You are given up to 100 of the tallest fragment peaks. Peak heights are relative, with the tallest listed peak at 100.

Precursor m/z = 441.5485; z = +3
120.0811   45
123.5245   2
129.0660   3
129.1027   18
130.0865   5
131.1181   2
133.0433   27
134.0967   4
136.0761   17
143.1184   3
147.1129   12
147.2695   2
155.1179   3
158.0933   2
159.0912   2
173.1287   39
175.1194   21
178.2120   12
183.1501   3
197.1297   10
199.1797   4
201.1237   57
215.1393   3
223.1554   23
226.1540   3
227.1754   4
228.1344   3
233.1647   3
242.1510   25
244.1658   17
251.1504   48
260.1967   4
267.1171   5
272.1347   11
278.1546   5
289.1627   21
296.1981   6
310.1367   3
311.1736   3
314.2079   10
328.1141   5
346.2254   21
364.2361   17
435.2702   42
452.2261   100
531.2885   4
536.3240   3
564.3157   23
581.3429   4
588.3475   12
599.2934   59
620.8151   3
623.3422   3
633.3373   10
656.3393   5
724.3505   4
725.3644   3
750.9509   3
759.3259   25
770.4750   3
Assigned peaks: y(1) +R at 175.1194; y(2) +N at 289.1627; y(3) +Y at 452.2261; y(4) +F at 599.2934; y(5) +C[Carbamidomethyl] at 759.3259; b(2) +HL at 251.1504; b(3) +L at 364.2361; b(4) +A at 435.2702; b(5) +E at 564.3157; b(6) +C[Carbamidomethyl] at 724.3505; y(1)-NH3 at 158.0933; y(2)-NH3 at 272.1347; b(3)-H2O at 346.2254; a(2) at 223.1554; a(5) at 536.3240; int. LL-CO at 199.1797; int. LL at 227.1754; immonium F at 120.0811; immonium C(cam) at 133.0433; immonium Y at 136.0761
Match: HLLAEC[Carbamidomethyl]FYNR
Match confidence: 99%
Other possibilities: n/a
Precursor error: -0.1 ppm
Share of listed intensity explained: 62%
Backbone bonds with an ion: 8 of 9
Protein: 60 kDa SS-A/Ro ribonucleoprotein homolog (LOC113494479, A0A7E5VK22)
Residues: 444-453
Organism: Trichoplusia ni
Order not shown by the fragments: H1-L2

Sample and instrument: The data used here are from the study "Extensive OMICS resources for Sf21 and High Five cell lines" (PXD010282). Species listed for the study: Spodoptera frugiperda and Trichoplusia ni. Sample conditions: strain: High Five; material: cells; extract: tryptic peptides, high pH reversed-phase prefractionated; method: MaxQuant Andromeda peak list, HCD FTMS. The peptides come from proteins digested with trypsin. The software merged each recognised isotope cluster into one peak at charge 1.